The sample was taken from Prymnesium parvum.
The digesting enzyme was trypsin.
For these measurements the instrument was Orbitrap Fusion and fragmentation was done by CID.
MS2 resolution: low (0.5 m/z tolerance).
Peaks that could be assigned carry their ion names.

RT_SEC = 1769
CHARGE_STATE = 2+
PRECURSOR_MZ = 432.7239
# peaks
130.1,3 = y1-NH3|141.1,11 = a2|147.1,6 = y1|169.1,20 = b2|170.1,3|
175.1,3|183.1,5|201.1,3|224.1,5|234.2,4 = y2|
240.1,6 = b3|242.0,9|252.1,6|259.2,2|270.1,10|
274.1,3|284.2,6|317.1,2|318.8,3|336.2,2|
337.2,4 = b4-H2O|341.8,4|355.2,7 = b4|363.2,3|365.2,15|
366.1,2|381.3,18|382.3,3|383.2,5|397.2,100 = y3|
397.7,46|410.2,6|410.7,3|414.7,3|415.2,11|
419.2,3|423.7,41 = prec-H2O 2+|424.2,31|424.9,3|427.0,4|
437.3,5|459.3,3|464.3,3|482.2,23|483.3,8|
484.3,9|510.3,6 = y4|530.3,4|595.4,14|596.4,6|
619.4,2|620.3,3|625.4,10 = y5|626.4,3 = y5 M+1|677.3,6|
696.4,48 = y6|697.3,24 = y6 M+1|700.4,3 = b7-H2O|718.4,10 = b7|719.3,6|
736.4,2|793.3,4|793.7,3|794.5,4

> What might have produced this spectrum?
{"APADLYSK": "near certain"}

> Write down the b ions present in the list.
b2, b3, b4 and b7.

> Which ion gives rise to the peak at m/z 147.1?
The peak at m/z 147.1 belongs to y1, i.e. the last residue (K), charge 1+.

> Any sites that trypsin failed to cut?
No missed cleavages.